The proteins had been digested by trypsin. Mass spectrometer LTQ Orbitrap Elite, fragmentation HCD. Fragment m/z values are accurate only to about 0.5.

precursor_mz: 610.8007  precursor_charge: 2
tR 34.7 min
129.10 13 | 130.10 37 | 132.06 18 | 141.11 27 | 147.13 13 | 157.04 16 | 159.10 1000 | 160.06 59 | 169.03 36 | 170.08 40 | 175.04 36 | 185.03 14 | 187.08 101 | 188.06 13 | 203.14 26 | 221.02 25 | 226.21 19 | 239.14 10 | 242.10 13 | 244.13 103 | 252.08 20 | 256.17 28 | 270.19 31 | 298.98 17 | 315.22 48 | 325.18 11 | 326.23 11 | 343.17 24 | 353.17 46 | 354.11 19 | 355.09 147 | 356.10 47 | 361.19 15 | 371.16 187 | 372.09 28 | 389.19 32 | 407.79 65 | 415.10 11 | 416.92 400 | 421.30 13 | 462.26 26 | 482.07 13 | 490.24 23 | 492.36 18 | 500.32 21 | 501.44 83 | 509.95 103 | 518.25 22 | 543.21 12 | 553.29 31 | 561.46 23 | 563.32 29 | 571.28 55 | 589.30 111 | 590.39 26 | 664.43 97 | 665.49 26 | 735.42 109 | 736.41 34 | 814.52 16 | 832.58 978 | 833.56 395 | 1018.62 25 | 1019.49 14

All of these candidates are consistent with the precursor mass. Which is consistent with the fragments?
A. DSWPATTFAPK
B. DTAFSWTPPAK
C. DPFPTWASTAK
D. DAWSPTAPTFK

Selected: A, DSWPATTFAPK.

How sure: 99%
Assigned peaks: {"130.10": "y1-NH3", "147.13": "y1", "159.10": "imm(W)", "175.04": "a2", "203.14": "b2", "244.13": "y2", "315.22": "y3", "371.16": "b3-H2O", "372.09": "b3-H2O M+1", "389.19": "b3", "407.79": "y8-H2O^2", "416.92": "y8^2", "462.26": "y4", "509.95": "y9^2", "553.29": "y10^2", "563.32": "y5", "664.43": "y6", "665.49": "y6 M+1", "735.42": "y7", "736.41": "y7 M+1", "832.58": "y8", "833.56": "y8 M+1", "1018.62": "y9", "1019.49": "y9 M+1"}